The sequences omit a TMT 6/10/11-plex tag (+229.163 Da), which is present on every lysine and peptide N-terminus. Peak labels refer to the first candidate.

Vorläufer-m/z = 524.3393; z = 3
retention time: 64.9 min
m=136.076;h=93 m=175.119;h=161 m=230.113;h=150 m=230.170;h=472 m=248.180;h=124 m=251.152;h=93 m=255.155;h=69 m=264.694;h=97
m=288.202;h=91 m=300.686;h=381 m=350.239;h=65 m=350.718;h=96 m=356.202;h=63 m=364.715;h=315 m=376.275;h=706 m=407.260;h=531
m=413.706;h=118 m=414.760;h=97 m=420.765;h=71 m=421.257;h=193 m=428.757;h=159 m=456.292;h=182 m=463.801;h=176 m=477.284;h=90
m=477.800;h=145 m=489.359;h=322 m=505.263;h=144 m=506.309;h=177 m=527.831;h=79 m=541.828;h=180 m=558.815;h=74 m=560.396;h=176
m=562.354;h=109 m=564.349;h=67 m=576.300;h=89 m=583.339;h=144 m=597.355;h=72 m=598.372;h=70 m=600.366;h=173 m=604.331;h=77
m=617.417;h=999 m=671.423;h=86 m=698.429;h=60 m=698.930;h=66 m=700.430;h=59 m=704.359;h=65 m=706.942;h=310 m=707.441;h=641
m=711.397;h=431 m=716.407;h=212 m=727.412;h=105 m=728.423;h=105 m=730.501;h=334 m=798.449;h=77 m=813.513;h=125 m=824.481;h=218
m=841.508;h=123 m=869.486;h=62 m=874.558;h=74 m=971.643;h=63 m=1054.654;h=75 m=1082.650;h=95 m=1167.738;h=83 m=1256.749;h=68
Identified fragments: y1+ +K 376.275; y2+ +L 489.359; y3+ +A 560.396; y4+ +G 617.417; y5+ +I 730.501; y7+ +QI 971.643; b3+ +VRD 600.366; b3++ 300.686; b4+ +Q 728.423; b4++ 364.715; b5+ +I 841.508; b5++ 421.257; b6++ +I 477.800; b7++ +G 506.309; b8+ +A 1082.650; b8++ 541.828; b9++ +L 598.372; b3-NH3+ 583.339; b4-NH3+ 711.397; b4-NH3++ 356.202; b5-NH3+ 824.481; a4+ 700.430; a5+ 813.513; a8+ 1054.654; cleaved tag 230.170
Suggested sequence: VRDQIIGALK, probability 0.99
Mods: only the fixed ones | Molecular formula: C65[13C]8H129N17[15N]2O18 | Monoisotopic mass: 1569.9972 Da | Error: -0.7 ppm | Explained intensity: 55% | Bond coverage: 7 of 9 | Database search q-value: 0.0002 | Protein match: (S)-3-amino-2-methylpropionate transaminase (Gabat, Q8MYV0) | Protein positions: 436-445 | Protein's organism: Drosophila melanogaster | Measured neutral mass: 1569.996 Da

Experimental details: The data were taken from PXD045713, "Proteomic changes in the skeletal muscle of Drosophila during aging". The sample is from Drosophila melanogaster. Conditions of this sample: run type: fraction series; strain: w1118; material: thorax (skeletal muscle), male; mixed conditions: age 1 week and 8 weeks; fraction: 2. Digestion was done with trypsin. Mass spectrometer: Orbitrap Fusion. Fragmentation method: HCD.